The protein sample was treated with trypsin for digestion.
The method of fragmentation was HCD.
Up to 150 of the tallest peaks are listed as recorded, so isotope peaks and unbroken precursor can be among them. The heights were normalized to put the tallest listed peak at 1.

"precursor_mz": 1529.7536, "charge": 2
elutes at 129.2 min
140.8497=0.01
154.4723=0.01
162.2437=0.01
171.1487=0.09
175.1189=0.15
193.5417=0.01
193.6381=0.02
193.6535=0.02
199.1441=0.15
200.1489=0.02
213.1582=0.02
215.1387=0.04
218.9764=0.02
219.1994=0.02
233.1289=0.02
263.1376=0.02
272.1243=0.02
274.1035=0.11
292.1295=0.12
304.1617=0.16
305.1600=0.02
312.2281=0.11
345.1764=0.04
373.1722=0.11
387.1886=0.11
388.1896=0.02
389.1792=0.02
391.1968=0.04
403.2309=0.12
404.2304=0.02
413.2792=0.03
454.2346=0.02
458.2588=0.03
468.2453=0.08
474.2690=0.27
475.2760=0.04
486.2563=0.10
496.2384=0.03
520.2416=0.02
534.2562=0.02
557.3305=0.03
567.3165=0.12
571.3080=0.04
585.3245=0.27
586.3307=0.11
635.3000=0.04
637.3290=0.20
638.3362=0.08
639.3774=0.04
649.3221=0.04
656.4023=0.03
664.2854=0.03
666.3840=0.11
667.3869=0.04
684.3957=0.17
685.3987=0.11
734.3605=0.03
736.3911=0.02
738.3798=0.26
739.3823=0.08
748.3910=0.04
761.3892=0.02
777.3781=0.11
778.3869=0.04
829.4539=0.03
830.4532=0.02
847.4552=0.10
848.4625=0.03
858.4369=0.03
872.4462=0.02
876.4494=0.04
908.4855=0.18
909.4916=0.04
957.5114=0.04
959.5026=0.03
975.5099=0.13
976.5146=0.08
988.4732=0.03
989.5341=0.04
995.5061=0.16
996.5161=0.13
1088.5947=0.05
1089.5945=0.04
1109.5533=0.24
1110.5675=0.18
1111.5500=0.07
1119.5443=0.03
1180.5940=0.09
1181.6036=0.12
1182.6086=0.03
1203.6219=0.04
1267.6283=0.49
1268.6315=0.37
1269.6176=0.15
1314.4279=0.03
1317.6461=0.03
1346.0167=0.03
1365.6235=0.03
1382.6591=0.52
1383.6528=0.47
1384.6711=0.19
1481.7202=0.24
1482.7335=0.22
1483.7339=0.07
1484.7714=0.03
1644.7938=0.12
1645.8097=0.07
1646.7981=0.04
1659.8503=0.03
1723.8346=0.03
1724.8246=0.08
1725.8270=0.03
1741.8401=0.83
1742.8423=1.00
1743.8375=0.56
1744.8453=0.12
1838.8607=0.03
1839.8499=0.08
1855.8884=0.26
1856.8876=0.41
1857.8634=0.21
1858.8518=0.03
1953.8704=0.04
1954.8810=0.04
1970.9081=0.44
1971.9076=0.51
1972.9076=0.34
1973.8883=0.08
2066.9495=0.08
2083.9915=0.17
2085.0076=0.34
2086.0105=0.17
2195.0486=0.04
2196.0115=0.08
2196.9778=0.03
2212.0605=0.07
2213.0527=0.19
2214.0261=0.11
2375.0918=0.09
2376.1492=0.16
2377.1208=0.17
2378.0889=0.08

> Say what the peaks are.
175.1189 → y1
304.1617 → y2
403.2309 → y3
474.2690 → y4
637.3290 → y5
738.3798 → y6
908.4855 → y8
995.5061 → y9
1109.5533 → y10
1180.5940 → y11
1267.6283 → y12
1382.6591 → y13
1481.7202 → y14
1644.7938 → y15
1741.8401 → y16
1855.8884 → y17
1970.9081 → y18
2083.9915 → y19
2212.0605 → y20
2375.0918 → y21
199.1441 → b2
312.2281 → b3
413.2792 → b4
585.3245 → b6
684.3957 → b7
847.4552 → b8
975.5099 → b9
1088.5947 → b10
1203.6219 → b11
1365.6235 → y13-NH3
1723.8346 → y16-H2O
1724.8246 → y16-NH3
1838.8607 → y17-NH3
1953.8704 → y18-NH3
2066.9495 → y19-NH3
2195.0486 → y20-NH3
567.3165 → b6-H2O
666.3840 → b7-H2O
829.4539 → b8-H2O
957.5114 → b9-H2O
1659.8503 → b15-NH3
171.1487 → a2
557.3305 → a6
656.4023 → a7
213.1582 → internal VL
215.1387 → internal LT
263.1376 → internal VY
272.1243 → internal GDV
274.1035 → internal TGD
292.1295 → internal YQ
373.1722 → internal TGDV
387.1886 → internal LTGD
391.1968 → internal VYQ
520.2416 → internal YQID
200.1489 → b2 isotope
388.1896 → internal LTGD isotope
404.2304 → y3 isotope
475.2760 → y4 isotope
586.3307 → b6 isotope
638.3362 → y5 isotope
667.3869 → b7-H2O isotope
685.3987 → b7 isotope
739.3823 → y6 isotope
830.4532 → b8-H2O isotope
848.4625 → b8 isotope
909.4916 → y8 isotope
976.5146 → b9 isotope
996.5161 → y9 isotope
1089.5945 → b10 isotope
1181.6036 → y11 isotope
1182.6086 → y11 2nd isotope
1268.6315 → y12 isotope
1383.6528 → y13 isotope
1482.7335 → y14 isotope
1483.7339 → y14 2nd isotope
1645.8097 → y15 isotope
1725.8270 → y16-NH3 isotope
1742.8423 → y16 isotope
1743.8375 → y16 2nd isotope
1744.8453 → y16 3rd isotope
1856.8876 → y17 isotope
1954.8810 → y18-NH3 isotope
1971.9076 → y18 isotope
1972.9076 → y18 2nd isotope
2085.0076 → y19 isotope
2086.0105 → y19 2nd isotope
2213.0527 → y20 isotope

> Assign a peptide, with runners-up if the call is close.
  VVLTGDVYQIDNPYVDSANSGLTYAVER | confident, 99%

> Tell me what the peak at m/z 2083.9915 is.
Peak m/z 2083.9915 -> y19: the last 19 residues (IDNPYVDSANSGLTYAVER), charge 1+.

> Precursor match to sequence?
Calc. m/z 1529.7538, error -0.2 ppm.

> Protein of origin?
Phosphate starvation-inducible protein PhoH (B9G79_14665, A0A1Z3NB83, Bdellovibrio bacteriovorus), residues 392 to 419 (shared; other genes: 2).